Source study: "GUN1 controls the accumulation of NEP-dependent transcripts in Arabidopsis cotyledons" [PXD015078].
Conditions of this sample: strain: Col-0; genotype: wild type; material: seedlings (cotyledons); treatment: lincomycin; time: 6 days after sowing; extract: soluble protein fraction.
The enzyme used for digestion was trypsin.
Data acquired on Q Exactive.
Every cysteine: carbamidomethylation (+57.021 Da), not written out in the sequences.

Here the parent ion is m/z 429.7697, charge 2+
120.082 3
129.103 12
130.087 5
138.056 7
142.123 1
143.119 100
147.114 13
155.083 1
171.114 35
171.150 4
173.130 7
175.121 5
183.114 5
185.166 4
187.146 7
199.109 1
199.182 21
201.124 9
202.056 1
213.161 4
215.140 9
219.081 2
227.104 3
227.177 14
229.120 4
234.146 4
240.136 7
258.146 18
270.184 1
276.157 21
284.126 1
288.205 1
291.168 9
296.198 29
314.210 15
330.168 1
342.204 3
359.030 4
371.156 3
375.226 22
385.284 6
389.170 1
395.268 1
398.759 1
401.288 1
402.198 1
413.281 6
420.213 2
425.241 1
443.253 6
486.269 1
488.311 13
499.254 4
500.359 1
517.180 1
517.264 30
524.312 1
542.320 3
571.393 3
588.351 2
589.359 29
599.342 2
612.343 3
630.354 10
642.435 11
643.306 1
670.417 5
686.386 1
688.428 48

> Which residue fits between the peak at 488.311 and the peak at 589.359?
A gap of 101.048 fits threonine (T), residue mass 101.048.

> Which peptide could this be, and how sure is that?
1. AVVTLVEK (confident, 99%)

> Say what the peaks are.
y1-H2O 129.103 | y1-NH3 130.087 | a2 143.119 | y1 147.114 | b2 171.114 | internal-VT-CO 173.130 | internal-VT-H2O 183.114 | internal-LV-CO 185.166 | internal-TL-CO 187.146 | internal-VT 201.124 | internal-LV 213.161 | internal-TL 215.140 | internal-VE 229.120 | y2-H2O 258.146 | b3 270.184 | y2 276.157 | internal-VTL-H2O 296.198 | internal-VTL 314.210 | internal-LVE 342.204 | y3 375.226 | internal-VVTL 413.281 | internal-TLVE 443.253 | y4 488.311 | y5 589.359 | y6-H2O 670.417 | y6 688.428

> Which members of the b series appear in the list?
b2 and b3.